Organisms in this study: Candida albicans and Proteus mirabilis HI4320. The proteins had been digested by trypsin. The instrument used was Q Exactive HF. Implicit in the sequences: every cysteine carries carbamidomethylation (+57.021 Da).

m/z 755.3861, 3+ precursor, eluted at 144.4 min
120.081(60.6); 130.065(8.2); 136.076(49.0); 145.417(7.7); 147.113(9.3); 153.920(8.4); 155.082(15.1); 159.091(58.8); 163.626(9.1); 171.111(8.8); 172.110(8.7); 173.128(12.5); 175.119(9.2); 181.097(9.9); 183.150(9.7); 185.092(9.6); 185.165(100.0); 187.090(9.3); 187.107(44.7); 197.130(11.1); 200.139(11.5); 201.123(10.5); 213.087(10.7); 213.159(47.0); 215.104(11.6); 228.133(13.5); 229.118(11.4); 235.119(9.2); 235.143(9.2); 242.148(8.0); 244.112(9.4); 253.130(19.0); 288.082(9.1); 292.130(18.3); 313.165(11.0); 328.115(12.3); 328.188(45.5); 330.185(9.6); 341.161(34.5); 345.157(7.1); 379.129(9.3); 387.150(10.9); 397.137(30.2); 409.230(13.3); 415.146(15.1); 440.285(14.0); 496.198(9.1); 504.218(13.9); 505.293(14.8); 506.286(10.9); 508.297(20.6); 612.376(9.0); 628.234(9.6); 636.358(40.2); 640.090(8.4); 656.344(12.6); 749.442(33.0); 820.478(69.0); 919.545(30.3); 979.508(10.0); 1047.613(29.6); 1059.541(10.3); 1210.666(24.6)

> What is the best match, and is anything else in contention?
VLDVDGDPGWYQVAIQVRPH (prob. 99%)

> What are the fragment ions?
y2+	253.13
y3+	409.23
y4+	508.30
y5+	636.36
y6+	749.44
y7+	820.48
y8+	919.55
y9+	1047.61
y10+	1210.67
b2+	213.16
b3+	328.19
y2-H2O+	235.12
a2+	185.17
int(PG)	155.08
int(VA)	171.11
int(DP-CO)	185.09
int(DV-CO)	187.11
int(QV-CO)	200.14
int(LD-CO)	201.12
int(DP)	213.09
int(DV)	215.10
int(QV)	228.13
int(LD)	229.12
int(IQ)	242.15
int(DGD)	288.08
int(YQ)	292.13
int(PGW)	341.16
int(DVDG)	387.15
imm Y	136.08
imm W	159.09

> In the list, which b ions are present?
b2 and b3.